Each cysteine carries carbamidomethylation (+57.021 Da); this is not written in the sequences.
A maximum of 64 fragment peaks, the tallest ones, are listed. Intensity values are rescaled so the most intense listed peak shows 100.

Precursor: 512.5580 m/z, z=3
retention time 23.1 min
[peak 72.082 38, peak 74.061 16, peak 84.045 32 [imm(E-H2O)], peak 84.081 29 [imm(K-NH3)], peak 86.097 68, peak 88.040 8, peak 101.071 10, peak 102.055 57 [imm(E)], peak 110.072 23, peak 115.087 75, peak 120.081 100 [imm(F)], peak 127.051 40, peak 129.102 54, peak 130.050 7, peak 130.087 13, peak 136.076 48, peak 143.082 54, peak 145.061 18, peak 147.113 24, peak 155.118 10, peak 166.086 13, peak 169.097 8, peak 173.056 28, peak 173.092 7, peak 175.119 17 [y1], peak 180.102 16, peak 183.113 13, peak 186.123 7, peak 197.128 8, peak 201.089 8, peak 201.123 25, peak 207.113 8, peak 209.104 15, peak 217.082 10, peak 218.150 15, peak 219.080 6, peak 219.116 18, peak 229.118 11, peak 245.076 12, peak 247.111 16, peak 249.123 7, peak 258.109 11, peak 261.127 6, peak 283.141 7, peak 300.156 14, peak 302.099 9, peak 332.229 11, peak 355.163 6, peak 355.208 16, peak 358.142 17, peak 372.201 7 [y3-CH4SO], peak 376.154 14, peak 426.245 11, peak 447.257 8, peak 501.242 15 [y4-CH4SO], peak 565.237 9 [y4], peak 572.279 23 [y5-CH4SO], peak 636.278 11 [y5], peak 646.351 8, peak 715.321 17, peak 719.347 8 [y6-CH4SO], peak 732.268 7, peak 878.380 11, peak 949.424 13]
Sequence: M[+15.9949]KFNESFAEM[+15.9949]NR
Estimated confidence: fairly high
Close rivals: none found
Modified residues: oxidation on M1 and oxidation on M10
Elemental formula: C64H98N18O22S2
Theoretical neutral mass: 1534.6544 Da
Error: -1.5 ppm
Share of listed intensity explained: 25%
Bonds covered: 3 of 11
Neutral mass: 1534.652 Da
Order taken from the database: M1-F7, E9-N11
Probable second peptide in the scan: AAADLM[+15.9949]AYCEAHAK, charge 3, m/z 513.23; its peaks: b2 143.082, y1 147.113, y2 218.150, y3 355.208, y4 426.245, y6 715.321, y7 878.380, y8 949.424

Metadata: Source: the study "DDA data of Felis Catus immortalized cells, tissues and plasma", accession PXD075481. Sample from Felis catus. Peptides were produced with trypsin as the protease. Fragmentation by HCD; spectra measured on Q Exactive HF.